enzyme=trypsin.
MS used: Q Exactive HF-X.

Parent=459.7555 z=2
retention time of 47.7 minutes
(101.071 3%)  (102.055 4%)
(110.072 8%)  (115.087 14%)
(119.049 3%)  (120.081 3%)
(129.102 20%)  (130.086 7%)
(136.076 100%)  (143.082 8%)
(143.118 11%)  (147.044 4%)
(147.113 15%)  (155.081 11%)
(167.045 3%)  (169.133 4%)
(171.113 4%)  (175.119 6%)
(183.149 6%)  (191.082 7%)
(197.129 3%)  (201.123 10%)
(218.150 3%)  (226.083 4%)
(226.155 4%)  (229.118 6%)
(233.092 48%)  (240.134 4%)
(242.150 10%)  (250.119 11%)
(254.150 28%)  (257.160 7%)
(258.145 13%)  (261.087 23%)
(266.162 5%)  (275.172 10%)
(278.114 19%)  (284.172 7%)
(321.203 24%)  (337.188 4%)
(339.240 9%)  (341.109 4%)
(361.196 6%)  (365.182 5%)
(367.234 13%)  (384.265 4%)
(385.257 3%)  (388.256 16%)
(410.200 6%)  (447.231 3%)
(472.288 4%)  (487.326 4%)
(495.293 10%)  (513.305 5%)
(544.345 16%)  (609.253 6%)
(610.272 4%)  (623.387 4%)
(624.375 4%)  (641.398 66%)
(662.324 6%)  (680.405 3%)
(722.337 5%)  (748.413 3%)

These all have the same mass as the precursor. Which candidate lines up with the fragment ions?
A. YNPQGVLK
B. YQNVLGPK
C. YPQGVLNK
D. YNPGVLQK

Answer: D (YNPGVLQK).

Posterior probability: 0.99
Annotated peaks: 147.113 y1, 275.172 y2, 388.256 y3, 487.326 y4, 544.345 y5, 641.398 y6, 321.203 y6^2+, 278.114 b2, 129.102 y1-H2O, 130.086 y1-NH3, 257.160 y2-H2O, 258.145 y2-NH3, 624.375 y6-NH3, 261.087 b2-NH3, 250.119 a2, 155.081 internal-PG, 242.150 internal-LQ, 254.150 internal-PGV, 367.234 internal-PGVL, 495.293 internal-PGVLQ, 101.071 immonium Q, 136.076 immonium Y